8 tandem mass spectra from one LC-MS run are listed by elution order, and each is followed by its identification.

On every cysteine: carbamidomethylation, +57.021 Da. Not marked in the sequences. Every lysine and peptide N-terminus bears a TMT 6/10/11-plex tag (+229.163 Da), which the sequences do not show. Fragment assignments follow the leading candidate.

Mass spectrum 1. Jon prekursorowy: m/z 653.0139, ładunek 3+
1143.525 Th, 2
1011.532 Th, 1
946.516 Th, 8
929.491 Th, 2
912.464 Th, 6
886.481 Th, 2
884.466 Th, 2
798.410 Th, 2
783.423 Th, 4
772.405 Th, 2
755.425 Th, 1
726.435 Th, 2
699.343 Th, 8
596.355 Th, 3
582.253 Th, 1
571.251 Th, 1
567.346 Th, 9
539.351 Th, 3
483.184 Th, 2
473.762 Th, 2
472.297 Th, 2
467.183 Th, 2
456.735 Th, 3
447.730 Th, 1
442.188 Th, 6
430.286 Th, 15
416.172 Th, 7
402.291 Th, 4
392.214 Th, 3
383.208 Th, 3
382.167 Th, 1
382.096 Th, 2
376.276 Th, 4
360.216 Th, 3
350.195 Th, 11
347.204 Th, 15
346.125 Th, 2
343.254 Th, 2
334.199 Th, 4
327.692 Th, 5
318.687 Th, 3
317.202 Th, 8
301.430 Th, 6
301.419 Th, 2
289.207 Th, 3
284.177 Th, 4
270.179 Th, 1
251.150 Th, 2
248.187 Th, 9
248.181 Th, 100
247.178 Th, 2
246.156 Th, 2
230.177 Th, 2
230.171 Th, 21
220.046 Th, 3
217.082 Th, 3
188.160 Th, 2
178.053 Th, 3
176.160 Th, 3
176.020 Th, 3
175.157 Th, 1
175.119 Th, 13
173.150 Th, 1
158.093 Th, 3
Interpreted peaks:
- 175.119: y(1)
- 246.156: y(2)
- 317.202: b(1)
- 430.286: b(2)
- 567.346: b(3)
- 284.177: b(3)²⁺
- 327.692: b(4)²⁺
- 783.423: b(5)
- 392.214: b(5)²⁺
- 912.464: b(6)
- 456.735: b(6)²⁺
- 1011.532: b(7)
- 158.093: y(1)-NH3
- 318.687: b(4)-H2O²⁺
- 383.208: b(5)-H2O²⁺
- 447.730: b(6)-H2O²⁺
- 289.207: a(1)
- 402.291: a(2)
- 539.351: a(3)
- 755.425: a(5)
- 884.466: a(6)
- 346.125: internal SEE
- 483.184: internal HSEE
- 230.171: cleaved tag
Best hit: SLHSEEVPASDTARAR picked at isotope +2
Match probability: 99%

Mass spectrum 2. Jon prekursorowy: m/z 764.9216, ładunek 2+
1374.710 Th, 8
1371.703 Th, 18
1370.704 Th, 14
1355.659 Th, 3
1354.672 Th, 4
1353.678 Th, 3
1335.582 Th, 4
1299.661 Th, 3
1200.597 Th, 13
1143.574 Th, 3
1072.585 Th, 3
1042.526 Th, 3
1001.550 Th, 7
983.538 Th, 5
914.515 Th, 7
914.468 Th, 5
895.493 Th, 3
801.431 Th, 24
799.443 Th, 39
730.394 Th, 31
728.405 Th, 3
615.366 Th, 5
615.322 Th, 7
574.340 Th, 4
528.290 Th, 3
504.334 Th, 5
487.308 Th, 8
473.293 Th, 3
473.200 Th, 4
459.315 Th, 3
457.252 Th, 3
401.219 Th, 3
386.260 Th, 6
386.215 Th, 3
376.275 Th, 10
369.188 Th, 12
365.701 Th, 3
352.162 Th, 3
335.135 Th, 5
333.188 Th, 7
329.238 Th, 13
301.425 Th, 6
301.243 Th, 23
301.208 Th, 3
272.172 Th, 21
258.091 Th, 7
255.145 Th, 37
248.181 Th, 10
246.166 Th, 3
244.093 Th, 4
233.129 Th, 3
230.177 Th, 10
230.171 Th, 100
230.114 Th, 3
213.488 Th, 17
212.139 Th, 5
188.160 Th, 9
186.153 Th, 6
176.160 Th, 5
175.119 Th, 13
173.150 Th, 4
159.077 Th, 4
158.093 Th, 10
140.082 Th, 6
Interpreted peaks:
- 175.119: y(1)
- 272.172: y(2)
- 386.215: y(3)
- 457.252: y(4)
- 528.290: y(5)
- 615.322: y(6)
- 728.405: y(7)
- 799.443: y(8)
- 914.468: y(9)
- 1042.526: y(10)
- 1143.574: y(11)
- 1200.597: y(12)
- 329.238: b(1)
- 386.260: b(2)
- 487.308: b(3)
- 615.366: b(4)
- 730.394: b(5)
- 801.431: b(6)
- 914.515: b(7)
- 1001.550: b(8)
- 1072.585: b(9)
- 158.093: y(1)-NH3
- 255.145: y(2)-NH3
- 369.188: y(3)-NH3
- 983.538: b(8)-H2O
- 301.243: a(1)
- 459.315: a(3)
- 159.077: internal GT
- 230.114: internal TQ
- 244.093: internal QD
- 230.171: cleaved tag
Best hit: VGTQDAISAANPR
Match probability: 99%

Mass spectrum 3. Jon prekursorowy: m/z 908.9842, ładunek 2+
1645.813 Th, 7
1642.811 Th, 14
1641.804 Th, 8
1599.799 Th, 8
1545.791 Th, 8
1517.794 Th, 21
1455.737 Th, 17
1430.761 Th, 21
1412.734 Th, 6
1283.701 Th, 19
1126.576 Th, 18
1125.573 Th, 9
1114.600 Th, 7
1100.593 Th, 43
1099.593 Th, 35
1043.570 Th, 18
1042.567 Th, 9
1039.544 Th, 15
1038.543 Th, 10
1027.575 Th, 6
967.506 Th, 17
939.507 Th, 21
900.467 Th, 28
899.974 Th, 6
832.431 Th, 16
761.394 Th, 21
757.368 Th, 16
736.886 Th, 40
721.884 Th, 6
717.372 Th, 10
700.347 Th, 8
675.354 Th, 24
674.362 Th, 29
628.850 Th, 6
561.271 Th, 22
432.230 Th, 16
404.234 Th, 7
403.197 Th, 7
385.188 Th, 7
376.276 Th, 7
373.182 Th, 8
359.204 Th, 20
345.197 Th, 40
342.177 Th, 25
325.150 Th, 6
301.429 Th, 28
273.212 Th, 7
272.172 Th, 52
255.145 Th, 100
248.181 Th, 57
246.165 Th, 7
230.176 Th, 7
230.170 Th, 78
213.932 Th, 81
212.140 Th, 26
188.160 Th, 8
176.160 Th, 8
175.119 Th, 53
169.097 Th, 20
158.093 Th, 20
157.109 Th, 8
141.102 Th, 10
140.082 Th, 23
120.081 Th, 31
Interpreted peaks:
- 175.119: y(1)
- 272.172: y(2)
- 359.204: y(3)
- 674.362: y(6)
- 761.394: y(7)
- 832.431: y(8)
- 1042.567: y(10)
- 1099.593: y(11)
- 345.197: b(1)
- 432.230: b(2)
- 561.271: b(3)
- 717.372: b(4)
- 157.109: y(1)-H2O
- 158.093: y(1)-NH3
- 255.145: y(2)-NH3
- 342.177: y(3)-NH3
- 700.347: b(4)-NH3
- 757.368: b(5)-NH3
- 967.506: b(7)-NH3
- 1038.543: b(8)-NH3
- 1125.573: b(9)-NH3
- 404.234: a(2)
- 899.974: precursor-NH3²⁺
- 141.102: internal PA-CO
- 169.097: internal PA
- 373.182: internal SER
- 403.197: internal SPAF
- 120.081: F immonium
- 230.170: cleaved tag
- 1039.544: b(8)-NH3 iso1
- 1043.570: y(10) iso1
- 1100.593: y(11) iso1
- 1126.576: b(9)-NH3 iso1
Best hit: DSERGPLASPAFSPR picked at isotope +1
Match probability: 99%

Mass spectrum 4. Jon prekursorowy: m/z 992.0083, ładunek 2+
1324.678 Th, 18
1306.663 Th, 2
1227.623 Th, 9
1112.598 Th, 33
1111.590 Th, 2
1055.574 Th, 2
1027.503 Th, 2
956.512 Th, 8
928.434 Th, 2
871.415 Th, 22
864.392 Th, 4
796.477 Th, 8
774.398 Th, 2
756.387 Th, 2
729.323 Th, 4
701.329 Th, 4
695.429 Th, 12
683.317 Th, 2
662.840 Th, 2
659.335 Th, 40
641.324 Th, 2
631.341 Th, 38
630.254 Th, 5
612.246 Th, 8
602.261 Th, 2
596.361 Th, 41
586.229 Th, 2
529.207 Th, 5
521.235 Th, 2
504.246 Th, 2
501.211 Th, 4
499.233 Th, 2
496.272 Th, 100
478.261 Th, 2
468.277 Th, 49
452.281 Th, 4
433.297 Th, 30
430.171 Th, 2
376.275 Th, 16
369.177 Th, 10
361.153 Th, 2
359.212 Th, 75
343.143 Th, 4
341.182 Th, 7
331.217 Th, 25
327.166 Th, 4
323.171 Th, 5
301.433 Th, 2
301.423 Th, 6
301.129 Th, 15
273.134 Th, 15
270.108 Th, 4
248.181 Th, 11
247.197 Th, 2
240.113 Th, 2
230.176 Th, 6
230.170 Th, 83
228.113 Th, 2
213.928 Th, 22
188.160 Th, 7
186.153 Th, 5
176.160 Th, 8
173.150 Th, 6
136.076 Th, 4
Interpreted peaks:
- 376.275: y(1)
- 433.297: y(2)
- 596.361: y(3)
- 695.429: y(4)
- 796.477: y(5)
- 956.512: y(6)
- 1055.574: y(7)
- 1112.598: y(8)
- 1227.623: y(9)
- 1324.678: y(10)
- 662.840: y(10)²⁺
- 359.212: b(1)
- 496.272: b(2)
- 659.335: b(3)
- 756.387: b(4)
- 871.415: b(5)
- 928.434: b(6)
- 1027.503: b(7)
- 1306.663: y(10)-H2O
- 478.261: b(2)-H2O
- 641.324: b(3)-H2O
- 331.217: a(1)
- 468.277: a(2)
- 631.341: a(3)
- 270.108: internal PN(+0.98)G
- 273.134: internal HY-CO
- 301.129: internal HY
- 343.143: internal VCT-H2O
- 361.153: internal VCT
- 369.177: internal PN(+0.98)GV
- 529.207: internal PN(+0.98)GVC
- 630.254: internal PN(+0.98)GVCT
- 136.076: Y immonium
- 230.170: cleaved tag
Best hit: EHYPN(+0.98)GVCTVYGK
Match probability: 99%

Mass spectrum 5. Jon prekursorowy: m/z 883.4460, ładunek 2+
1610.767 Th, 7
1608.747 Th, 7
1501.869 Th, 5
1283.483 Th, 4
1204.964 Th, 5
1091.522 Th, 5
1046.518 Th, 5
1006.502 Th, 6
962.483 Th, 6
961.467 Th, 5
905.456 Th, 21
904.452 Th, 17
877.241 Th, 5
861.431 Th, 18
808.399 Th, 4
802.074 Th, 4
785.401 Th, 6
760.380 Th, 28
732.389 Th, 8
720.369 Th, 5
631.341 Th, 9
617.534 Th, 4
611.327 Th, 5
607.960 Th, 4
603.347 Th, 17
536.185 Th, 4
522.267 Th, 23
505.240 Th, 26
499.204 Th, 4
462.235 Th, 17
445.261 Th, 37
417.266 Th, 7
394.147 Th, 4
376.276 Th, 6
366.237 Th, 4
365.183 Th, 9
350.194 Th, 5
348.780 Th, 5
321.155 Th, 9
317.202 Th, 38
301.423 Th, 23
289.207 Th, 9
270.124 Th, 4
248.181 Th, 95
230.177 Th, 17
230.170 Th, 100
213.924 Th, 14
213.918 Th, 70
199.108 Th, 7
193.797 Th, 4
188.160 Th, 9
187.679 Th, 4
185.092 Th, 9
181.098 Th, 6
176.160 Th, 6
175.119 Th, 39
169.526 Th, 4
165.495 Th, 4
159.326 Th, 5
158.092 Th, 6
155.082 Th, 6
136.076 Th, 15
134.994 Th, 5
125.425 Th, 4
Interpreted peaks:
- 175.119: y(1)
- 522.267: y(4)
- 720.369: y(6)
- 904.452: y(8)
- 317.202: b(1)
- 445.261: b(2)
- 631.341: b(3)
- 760.380: b(4)
- 861.431: b(5)
- 158.092: y(1)-NH3
- 321.155: y(2)-NH3
- 505.240: y(4)-NH3
- 289.207: a(1)
- 417.266: a(2)
- 603.347: a(3)
- 732.389: a(4)
- 136.076: Y immonium
- 230.170: cleaved tag
- 905.456: y(8) iso1
Best hit: SQWETPSPTPSYR picked at isotope +1
Match probability: 99%

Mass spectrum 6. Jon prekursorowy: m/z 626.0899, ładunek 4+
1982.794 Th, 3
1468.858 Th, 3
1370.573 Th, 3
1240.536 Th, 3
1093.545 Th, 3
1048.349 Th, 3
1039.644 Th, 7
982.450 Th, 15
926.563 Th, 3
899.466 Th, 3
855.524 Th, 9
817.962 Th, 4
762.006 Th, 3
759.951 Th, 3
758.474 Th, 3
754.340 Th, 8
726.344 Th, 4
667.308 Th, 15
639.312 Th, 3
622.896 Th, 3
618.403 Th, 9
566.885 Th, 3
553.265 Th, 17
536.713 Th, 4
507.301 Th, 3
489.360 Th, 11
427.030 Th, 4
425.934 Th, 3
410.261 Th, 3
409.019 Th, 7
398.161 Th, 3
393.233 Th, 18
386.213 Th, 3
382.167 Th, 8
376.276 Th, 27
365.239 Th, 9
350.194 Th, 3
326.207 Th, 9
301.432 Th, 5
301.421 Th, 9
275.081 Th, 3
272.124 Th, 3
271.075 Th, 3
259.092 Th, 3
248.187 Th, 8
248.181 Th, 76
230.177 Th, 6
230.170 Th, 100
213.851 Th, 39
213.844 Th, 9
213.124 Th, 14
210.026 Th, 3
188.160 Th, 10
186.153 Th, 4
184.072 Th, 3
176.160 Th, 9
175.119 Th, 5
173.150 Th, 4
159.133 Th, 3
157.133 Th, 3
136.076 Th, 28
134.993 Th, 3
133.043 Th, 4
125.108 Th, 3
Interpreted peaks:
- 376.276: y(1)
- 489.360: y(2)
- 618.403: y(3)
- 759.951: y(8)²⁺
- 393.233: b(1)
- 553.265: b(2)
- 667.308: b(3)
- 754.340: b(4)
- 982.450: b(6)
- 1240.536: b(8)
- 365.239: a(1)
- 639.312: a(3)
- 726.344: a(4)
- 133.043: C(cam) immonium
- 136.076: Y immonium
- 230.170: cleaved tag
Best hit: YCNSLDEEEKRELK picked at isotope +1
Match probability: 99%

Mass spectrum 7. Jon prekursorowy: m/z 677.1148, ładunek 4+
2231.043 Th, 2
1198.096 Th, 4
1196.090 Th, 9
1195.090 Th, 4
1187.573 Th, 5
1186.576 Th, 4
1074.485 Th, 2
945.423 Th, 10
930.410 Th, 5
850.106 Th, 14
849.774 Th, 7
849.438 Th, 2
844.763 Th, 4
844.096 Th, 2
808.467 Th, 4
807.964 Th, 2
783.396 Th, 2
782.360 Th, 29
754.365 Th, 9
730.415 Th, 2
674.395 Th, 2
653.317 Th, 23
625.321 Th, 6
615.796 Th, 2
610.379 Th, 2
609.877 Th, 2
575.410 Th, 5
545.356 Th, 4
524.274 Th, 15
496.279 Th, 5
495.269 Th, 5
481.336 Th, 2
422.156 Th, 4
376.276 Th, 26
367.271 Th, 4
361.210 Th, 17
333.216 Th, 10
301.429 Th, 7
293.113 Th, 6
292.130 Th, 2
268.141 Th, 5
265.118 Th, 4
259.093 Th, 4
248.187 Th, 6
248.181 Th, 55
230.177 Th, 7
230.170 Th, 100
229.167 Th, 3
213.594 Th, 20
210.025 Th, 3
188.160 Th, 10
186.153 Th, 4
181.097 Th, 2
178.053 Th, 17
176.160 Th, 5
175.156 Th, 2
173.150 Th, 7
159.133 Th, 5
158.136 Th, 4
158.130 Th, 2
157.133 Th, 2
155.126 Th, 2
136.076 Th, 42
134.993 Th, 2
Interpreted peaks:
- 376.276: y(1)
- 367.271: y(2)²⁺
- 545.356: y(5)²⁺
- 609.877: y(6)²⁺
- 674.395: y(7)²⁺
- 361.210: b(1)
- 524.274: b(2)
- 653.317: b(3)
- 782.360: b(4)
- 945.423: b(5)
- 807.964: y(9)-NH3²⁺
- 333.216: a(1)
- 496.279: a(2)
- 625.321: a(3)
- 754.365: a(4)
- 422.156: internal YEE
- 136.076: Y immonium
- 230.170: cleaved tag
- 610.379: y(6)²⁺ iso1
- 808.467: y(9)-NH3²⁺ iso1
Best hit: MYEEYQRQEEENIKK picked at isotope +1
Match probability: 95%

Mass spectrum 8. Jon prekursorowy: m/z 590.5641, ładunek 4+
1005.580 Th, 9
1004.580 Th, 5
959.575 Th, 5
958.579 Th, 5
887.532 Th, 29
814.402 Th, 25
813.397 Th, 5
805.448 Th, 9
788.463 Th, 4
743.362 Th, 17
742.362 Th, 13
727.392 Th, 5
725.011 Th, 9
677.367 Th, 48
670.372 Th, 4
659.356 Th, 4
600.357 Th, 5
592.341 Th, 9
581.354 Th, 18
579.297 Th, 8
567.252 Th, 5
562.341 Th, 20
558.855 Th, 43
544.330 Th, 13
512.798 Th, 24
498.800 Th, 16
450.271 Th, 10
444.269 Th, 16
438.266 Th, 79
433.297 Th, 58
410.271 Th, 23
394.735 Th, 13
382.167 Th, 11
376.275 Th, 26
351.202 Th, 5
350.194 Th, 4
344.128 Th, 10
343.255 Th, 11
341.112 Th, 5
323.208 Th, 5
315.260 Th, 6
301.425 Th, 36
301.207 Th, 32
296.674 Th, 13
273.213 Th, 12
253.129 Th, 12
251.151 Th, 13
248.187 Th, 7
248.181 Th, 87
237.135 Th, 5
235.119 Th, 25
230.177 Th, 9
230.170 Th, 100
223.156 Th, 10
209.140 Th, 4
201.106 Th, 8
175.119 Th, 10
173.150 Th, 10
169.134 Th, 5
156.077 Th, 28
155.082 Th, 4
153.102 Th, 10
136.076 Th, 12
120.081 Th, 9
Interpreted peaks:
- 376.275: y(1)
- 433.297: y(2)
- 562.341: y(3)
- 677.367: y(4)
- 301.207: b(1)
- 438.266: b(2)
- 592.341: b(4)
- 296.674: b(4)²⁺
- 788.463: b(6)
- 394.735: b(6)²⁺
- 887.532: b(7)
- 444.269: b(7)²⁺
- 512.798: b(8)²⁺
- 670.372: b(11)²⁺
- 727.392: b(12)²⁺
- 544.330: y(3)-H2O
- 659.356: y(4)-H2O
- 273.213: a(1)
- 410.271: a(2)
- 344.128: internal PMD
- 351.202: internal PGPV
- 450.271: internal PGPVV
- 230.170: cleaved tag
Best hit: AHPGPVVHISDNPMDEGK picked at isotope +1
Match probability: 99%

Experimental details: Species of origin: Mus musculus. Experimental condition: run type: fraction series; material: hippocampus; time: 12 months of age; extract: RIPA-insoluble fraction (8 M urea, 2% SDS); tmt mix: wild type and N40K transgenic; fraction: 36. enzyme=trypsin. How were the spectra acquired? On Q Exactive HF, using HCD.